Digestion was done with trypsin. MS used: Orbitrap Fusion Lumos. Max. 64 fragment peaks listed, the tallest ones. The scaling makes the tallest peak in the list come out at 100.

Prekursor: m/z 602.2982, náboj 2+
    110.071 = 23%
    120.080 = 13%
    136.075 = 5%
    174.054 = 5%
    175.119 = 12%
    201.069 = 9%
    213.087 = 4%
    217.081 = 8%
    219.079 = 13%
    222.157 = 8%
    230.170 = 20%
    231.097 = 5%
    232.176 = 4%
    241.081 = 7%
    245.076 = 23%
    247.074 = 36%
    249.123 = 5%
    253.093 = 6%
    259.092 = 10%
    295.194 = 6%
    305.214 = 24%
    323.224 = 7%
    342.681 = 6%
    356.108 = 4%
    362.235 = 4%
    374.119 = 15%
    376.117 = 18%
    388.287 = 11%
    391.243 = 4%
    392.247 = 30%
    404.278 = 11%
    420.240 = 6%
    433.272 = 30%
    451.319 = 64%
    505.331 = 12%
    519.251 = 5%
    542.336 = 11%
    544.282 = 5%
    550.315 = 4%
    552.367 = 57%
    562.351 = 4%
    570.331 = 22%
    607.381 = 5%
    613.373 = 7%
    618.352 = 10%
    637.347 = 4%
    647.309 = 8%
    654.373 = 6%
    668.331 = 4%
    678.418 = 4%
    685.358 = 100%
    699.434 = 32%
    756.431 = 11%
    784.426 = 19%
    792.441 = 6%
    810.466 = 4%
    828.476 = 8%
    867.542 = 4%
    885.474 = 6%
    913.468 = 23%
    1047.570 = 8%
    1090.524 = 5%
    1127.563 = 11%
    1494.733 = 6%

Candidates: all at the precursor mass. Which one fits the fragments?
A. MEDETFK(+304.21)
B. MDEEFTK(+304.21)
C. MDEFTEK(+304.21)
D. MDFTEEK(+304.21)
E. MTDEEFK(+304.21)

The answer is B. b and y ions that find a matching peak: 4 for A, 6 for B, 4 for C, 3 for D and 1 for E.

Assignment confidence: high
Assignments: 120.080 Imm-F, 219.079 a2, 247.074 b2, 305.214 whole tag, 356.108 internal DEE-H2O, 374.119 internal DEE, 376.117 b3, 451.319 y1, 552.367 y2, 699.434 y3, 810.466 y4-H2O, 828.476 y4